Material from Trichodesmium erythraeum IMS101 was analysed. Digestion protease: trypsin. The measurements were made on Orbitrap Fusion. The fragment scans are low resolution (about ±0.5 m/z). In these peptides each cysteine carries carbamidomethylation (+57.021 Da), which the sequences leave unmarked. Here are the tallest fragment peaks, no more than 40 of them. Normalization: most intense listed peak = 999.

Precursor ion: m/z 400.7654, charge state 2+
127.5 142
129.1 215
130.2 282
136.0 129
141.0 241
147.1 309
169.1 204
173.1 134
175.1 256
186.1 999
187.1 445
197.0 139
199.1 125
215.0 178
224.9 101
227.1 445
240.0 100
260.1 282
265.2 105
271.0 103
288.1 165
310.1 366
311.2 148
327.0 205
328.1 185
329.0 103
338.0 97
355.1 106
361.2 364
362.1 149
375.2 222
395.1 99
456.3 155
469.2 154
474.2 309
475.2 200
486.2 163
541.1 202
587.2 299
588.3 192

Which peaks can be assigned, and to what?
147.1 (y1) | 260.1 (y2) | 361.2 (y3) | 474.2 (y4) | 587.2 (y5) | 327.0 (b3) | 541.1 (b5) | 197.0 (b2-NH3) | 310.1 (b3-NH3) | 186.1 (a2)

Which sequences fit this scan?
{"NVLLTLK": "99%"}

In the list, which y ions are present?
y1, y2, y3, y4 and y5.

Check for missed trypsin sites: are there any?
Zero.

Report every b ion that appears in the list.
b3 and b5.